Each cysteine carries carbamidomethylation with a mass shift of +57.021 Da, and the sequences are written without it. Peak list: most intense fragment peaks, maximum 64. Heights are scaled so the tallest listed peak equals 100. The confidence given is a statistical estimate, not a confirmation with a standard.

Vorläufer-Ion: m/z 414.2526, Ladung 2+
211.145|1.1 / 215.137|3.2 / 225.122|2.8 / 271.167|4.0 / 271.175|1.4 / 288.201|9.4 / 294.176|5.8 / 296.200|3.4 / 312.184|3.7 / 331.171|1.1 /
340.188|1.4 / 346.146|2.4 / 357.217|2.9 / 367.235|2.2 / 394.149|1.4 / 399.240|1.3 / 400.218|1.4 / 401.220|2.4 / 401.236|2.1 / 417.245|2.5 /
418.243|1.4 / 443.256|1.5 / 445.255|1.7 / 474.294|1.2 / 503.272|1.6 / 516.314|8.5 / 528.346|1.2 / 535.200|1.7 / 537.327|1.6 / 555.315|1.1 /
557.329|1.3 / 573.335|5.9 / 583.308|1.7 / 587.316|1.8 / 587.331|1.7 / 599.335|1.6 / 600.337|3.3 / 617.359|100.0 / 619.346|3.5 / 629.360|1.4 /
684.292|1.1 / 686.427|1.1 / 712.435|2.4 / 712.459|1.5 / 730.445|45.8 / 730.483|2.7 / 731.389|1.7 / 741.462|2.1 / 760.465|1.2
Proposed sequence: PITVEIR
Confidence in the match: 0.99
Other possibilities: none
PTMs: none | Molecular formula: C37H66N10O11 | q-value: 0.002 | Protein's organism: Caulobacter vibrioides | Measured neutral mass: 826.491 Da
Matched peaks: 617.359 is y5, 730.445 is y6, 288.201 is y2, 516.314 is y4, 294.176 is b3-H2O, 600.337 is y5-NH3, 215.137 is internal-IT, 357.217 is y6-NH3++, 417.245 is y3, 712.435 is y6-H2O, 271.175 is y2-NH3, 400.218 is y3-NH3, 399.240 is y3-H2O, 211.145 is b2

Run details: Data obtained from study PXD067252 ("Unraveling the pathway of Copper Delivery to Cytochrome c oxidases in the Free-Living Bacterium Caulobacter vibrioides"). The material is from Caulobacter vibrioides NA1000. Sample details: strain: NA1000; material: whole cells. The sample was digested using trypsin. Which instrument? timsTOF Pro.